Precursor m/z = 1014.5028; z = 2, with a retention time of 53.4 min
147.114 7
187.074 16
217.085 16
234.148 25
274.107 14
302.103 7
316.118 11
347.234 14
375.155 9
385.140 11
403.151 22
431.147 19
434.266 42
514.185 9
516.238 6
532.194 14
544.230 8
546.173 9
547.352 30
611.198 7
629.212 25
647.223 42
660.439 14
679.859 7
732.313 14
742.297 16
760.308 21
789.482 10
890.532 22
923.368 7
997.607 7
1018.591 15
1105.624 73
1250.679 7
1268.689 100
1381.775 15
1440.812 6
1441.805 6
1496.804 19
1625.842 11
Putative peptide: TDGEEDIYSQTEILSLSK
Match probability: 99%
Not ruled out: nothing close
Modified residues: none
Calculated monoisotopic mass: 2026.9583 Da
Precursor mass error: +16.2 ppm
Intensity explained: 92%
Cleavages seen: 16 of 17
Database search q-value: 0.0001
Measured neutral mass: 2026.991 Da
Order taken from the database: T1-D2
What each peak is: y1 147.11; y2 234.15; y3 347.23; y4 434.27; y5 547.35; y6 660.44; y7 789.48; y8 890.53; y9 1018.59; y10 1105.62; y11 1268.69; y12 1381.78; y13 1496.80; y14 1625.84; b2 217.09; b3 274.11; b4 403.15; b5 532.19; b6 647.22; b7 760.31; b8 923.37; y11-H2O 1250.68; b4-H2O 385.14; b5-H2O 514.19; b6-H2O 629.21; b7-H2O 742.30; a4 375.16; a7 732.31; internal-GE 187.07; internal-DGE 302.10; internal-GEE 316.12; internal-DGEE 431.15

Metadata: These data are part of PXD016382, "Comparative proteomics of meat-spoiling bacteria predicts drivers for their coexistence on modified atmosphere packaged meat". Sample conditions: material: bacterial cells; medium: meat simulation medium; time: exponential growth phase. The peptides come from proteins digested with trypsin. Spectra were recorded on Q Exactive HF-X using HCD fragmentation.